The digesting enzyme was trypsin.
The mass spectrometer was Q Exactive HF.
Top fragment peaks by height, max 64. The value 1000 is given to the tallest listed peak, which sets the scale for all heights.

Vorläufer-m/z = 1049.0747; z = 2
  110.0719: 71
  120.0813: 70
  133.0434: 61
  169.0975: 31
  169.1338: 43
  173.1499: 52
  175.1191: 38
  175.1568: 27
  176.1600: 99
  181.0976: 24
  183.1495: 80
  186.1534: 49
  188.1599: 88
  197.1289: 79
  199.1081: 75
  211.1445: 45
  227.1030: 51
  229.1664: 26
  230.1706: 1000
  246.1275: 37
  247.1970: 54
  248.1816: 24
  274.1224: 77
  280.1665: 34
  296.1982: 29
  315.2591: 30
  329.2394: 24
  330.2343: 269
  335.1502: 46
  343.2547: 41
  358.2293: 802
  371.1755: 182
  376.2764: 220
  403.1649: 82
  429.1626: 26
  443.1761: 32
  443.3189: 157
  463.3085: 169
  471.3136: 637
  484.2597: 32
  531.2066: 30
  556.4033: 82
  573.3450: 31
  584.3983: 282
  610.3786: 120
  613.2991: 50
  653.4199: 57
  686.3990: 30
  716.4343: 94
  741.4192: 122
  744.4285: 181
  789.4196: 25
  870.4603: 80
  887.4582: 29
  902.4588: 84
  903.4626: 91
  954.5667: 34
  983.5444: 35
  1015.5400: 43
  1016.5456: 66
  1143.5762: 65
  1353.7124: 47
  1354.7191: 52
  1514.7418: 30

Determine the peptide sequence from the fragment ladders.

The 2+ precursor ion, m/z 1049.0747, has neutral mass 2096.135 Da.

Take water plus a proton (19.018) as the start and read the y series from the C-terminus:
y1 376.2764: +357.2586 = K(+229.16)
y2 463.3085: +87.0321 = S
y3 610.3786: +147.0701 = F
y4 741.4192: +131.0406 = M
y5 870.4603: +129.0411 = E
y6 983.5444: +113.0841 = L/I
y7 1143.5762: +160.0318 = C(+57.02)
y9 1353.7124: +210.1362 = a gap that fits L/I + P (order open)
What remains between the final y ion and the whole peptide (MH+)? 743.43 = a stretch that the mass alone does not identify

b series (read from the N-terminus; start 1.007, a proton):
b1 358.2293: +357.2220 = Q with the terminal +229.16
b2 471.3136: +113.0843 = L/I
b3 584.3983: +113.0847 = L/I
b4 744.4285: +160.0302 = C(+57.02)
b6 954.5667: +210.1382 = a gap that fits L/I + P (order open)

Partial sequence: [TMT6plex]-QLLC[Carbamidomethyl][210.1382]C[Carbamidomethyl]LEMFSK[TMT6plex]. Mass does not tell L from I, so L stands for either.

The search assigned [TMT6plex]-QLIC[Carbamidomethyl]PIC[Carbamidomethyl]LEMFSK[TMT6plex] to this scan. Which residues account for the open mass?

- PI: calculated 210.137, observed 210.1382
Total: 2096.124 Da calculated, 2096.135 Da from the precursor.

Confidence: almost certain
Assignments: 230.17 = tag ion | 358.23 = b1+ | 471.31 = b2+ | 584.40 = b3+ | 330.23 = a1+ | 376.28 = y1+ | 371.18 = int IC[Carbamidomethyl]P | 744.43 = b4+ | 463.31 = y2+ | 443.32 = a2+ | 741.42 = y4+ | 610.38 = y3+ | 716.43 = a4+ | 556.40 = a3+ | 403.16 = int C[Carbamidomethyl]LE | 870.46 = y5+ | 183.15 = int PI-CO | 274.12 = int IC[Carbamidomethyl] | 120.08 = Imm-F | 1143.58 = y7+ | 133.04 = Imm-C(cam) | 1354.72 = y9+ isotope | 613.30 = int PIC[Carbamidomethyl]LE | 1353.71 = y9+ | 211.14 = int PI | 246.13 = int IC[Carbamidomethyl]-CO | 983.54 = y6+ | 954.57 = b6+ | 484.26 = int LIC[Carbamidomethyl]P | 531.21 = int C[Carbamidomethyl]PIC[Carbamidomethyl]